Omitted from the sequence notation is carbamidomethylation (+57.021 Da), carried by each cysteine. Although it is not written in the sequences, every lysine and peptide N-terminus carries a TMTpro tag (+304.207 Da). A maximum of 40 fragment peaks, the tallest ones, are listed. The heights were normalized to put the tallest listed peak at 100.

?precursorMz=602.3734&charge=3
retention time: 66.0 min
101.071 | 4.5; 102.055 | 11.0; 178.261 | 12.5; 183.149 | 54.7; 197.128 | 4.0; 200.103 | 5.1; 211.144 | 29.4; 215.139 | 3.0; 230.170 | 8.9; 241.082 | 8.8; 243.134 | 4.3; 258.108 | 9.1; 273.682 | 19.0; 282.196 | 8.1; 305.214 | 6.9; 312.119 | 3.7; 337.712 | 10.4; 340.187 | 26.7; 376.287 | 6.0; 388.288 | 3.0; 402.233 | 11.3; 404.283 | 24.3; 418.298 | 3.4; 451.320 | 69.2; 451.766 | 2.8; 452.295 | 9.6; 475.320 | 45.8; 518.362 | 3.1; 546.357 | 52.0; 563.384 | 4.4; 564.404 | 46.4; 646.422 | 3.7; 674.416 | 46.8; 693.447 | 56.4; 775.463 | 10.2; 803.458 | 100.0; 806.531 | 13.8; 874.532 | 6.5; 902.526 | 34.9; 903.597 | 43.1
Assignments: y1 at 451.32, y2 at 564.40, y3 at 693.45, y4 at 806.53, y5++ at 452.30, b1 at 404.28, b2 at 475.32, b3 at 546.36, b4 at 674.42, b5 at 803.46, b6 at 902.53, a1 at 376.29, a3 at 518.36, a4 at 646.42, a5 at 775.46, a6 at 874.53, internal-PI-CO at 183.15, internal-VP at 197.13, internal-AQ at 200.10, internal-PI at 211.14, internal-IE-CO at 215.14, internal-IE at 243.13, internal-QE at 258.11, internal-PIE at 340.19, imm. Q at 101.07, imm. E at 102.06, intact tag at 305.21
Peptide candidates:
1) VAAQEVPIEIK - very high
Theoretical neutral mass: 1804.0955 Da; Share of listed intensity explained: 83%; Bonds covered: 10 of 10; Organism: Mus musculus; Measured neutral mass: 1804.098 Da; Residues the ladder does not order: none

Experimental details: Biological source: Mus musculus. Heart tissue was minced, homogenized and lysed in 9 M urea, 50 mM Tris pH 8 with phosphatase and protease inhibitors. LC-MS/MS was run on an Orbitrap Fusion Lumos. The peptides come from proteins digested with trypsin. Fragmentation: HCD; instrument: Orbitrap Fusion Lumos.